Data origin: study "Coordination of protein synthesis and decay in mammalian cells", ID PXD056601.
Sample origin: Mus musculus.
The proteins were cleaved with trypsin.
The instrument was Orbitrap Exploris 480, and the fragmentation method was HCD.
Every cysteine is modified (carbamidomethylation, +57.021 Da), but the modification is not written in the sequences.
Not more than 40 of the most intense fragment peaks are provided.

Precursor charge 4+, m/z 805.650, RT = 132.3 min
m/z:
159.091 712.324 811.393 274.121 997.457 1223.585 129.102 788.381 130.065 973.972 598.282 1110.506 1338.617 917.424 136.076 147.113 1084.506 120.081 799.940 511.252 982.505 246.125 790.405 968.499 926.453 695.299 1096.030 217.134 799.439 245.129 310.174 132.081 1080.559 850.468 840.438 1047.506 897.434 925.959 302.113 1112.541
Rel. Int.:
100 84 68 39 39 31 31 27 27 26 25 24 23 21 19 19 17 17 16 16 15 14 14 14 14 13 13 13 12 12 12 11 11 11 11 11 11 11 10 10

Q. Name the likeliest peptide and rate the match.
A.
#1 SADLEHDQTLLDKLVDGLATSWVNSSNYK - 0.99

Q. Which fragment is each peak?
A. 147.11 [y(1)]; 310.17 [y(2)]; 511.25 [y(4)]; 598.28 [y(5)]; 712.32 [y(6)]; 811.39 [y(7)]; 997.46 [y(8)]; 1084.51 [y(9)]; 1110.51 [b(10)]; 1223.59 [b(11)]; 1338.62 [b(12)]; 790.41 [b(14) 2+]; 925.96 [b(17) 2+]; 982.51 [b(18) 2+]; 129.10 [y(1)-H2O]; 695.30 [y(6)-NH3]; 136.08 [immonium Y]; 159.09 [immonium W]; 926.45 [b(17) 2+ isotope]

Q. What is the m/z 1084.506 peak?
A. The peak at m/z 1084.506 belongs to y(9), i.e. the last 9 residues (SWVNSSNYK), charge 1+.

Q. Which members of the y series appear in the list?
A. y1, y2, y4, y5, y6, y7, y8 and y9.

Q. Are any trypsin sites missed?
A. Cleavage did not occur after K13; the total is 1.